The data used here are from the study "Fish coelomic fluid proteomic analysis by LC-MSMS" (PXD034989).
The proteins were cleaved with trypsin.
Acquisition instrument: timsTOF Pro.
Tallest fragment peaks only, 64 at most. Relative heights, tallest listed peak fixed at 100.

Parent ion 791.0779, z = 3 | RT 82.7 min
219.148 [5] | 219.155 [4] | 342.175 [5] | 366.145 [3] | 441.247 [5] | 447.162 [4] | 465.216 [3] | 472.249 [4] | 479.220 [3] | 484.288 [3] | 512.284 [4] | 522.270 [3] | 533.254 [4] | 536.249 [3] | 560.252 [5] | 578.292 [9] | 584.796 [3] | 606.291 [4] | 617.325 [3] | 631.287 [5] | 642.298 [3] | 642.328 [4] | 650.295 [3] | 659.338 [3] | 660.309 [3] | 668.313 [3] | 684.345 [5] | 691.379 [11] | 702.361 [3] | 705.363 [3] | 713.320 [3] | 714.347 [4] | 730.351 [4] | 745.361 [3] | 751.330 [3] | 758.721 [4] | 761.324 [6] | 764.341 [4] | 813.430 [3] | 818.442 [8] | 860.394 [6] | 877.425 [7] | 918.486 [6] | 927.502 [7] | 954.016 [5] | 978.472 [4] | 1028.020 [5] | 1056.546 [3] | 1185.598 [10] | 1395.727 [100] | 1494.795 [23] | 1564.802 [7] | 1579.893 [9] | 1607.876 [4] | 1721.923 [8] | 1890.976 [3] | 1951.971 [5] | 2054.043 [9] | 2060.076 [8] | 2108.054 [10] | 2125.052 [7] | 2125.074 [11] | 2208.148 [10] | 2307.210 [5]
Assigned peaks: 578.292 -> y5, 691.379 -> y6, 927.502 -> y8, 1056.546 -> y9, 1185.598 -> y10, 1395.727 -> y12, 1494.795 -> y13, 1607.876 -> y14, 1721.923 -> y15, 918.486 -> y16^2+, 954.016 -> y17^2+, 2054.043 -> y18, 2125.074 -> y19, 465.216 -> b4, 536.249 -> b5, 650.295 -> b6, 764.341 -> b7, 877.425 -> b8, 2108.054 -> y19-NH3, 2208.148 -> y20-CH4SO, 860.394 -> b8-NH3, 219.148 -> a2, 342.175 -> int. NNL, 366.145 -> int. FAM(+15.99), 441.247 -> int. NNLV, 447.162 -> int. M(+15.99)ANN, 606.291 -> int. PIEEH
Top hit: VFAM(+15.99)ANNLVPIEEHVIC(+57.02)SALK
Confidence: secure
Mods: oxidation on M4 and carbamidomethylation on C17
Cleavages seen: 13 of 20
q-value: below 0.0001